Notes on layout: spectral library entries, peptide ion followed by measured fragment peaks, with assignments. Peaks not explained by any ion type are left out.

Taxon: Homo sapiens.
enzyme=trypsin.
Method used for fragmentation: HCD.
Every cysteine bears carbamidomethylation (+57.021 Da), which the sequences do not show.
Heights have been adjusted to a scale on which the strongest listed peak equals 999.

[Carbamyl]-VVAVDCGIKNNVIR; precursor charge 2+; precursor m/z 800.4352
mz:143.081 int:356 "b1"
mz:143.118 int:51 "int. VA-CO"
mz:171.113 int:98 "int. VA"
mz:175.119 int:235 "y1"
mz:214.155 int:48 "a2"
mz:242.150 int:823 "b2"
mz:270.181 int:126 "int. VAV"
mz:286.139 int:47 "int. AVD"
mz:288.203 int:91 "y2"
mz:313.187 int:999 "b3"
mz:331.144 int:44 "int. CGI"
mz:385.209 int:85 "int. VAVD"
mz:412.255 int:159 "b4"
mz:501.315 int:72 "y4"
mz:537.298 int:336 "y9++"
mz:594.811 int:206 "y10++"
mz:615.357 int:251 "y5"
mz:644.346 int:202 "y11++"
mz:679.863 int:364 "y12++"
mz:729.398 int:388 "y13++"
mz:743.453 int:360 "y6"
mz:791.923 int:172 "parent-NH3++"
mz:856.535 int:100 "y7"
mz:913.557 int:320 "y8"
mz:1073.588 int:355 "y9"
mz:1171.594 int:77 "y10-NH3"
mz:1188.615 int:827 "y10"
mz:1287.683 int:465 "y11"
mz:1358.720 int:425 "y12"
Certainty: 0.99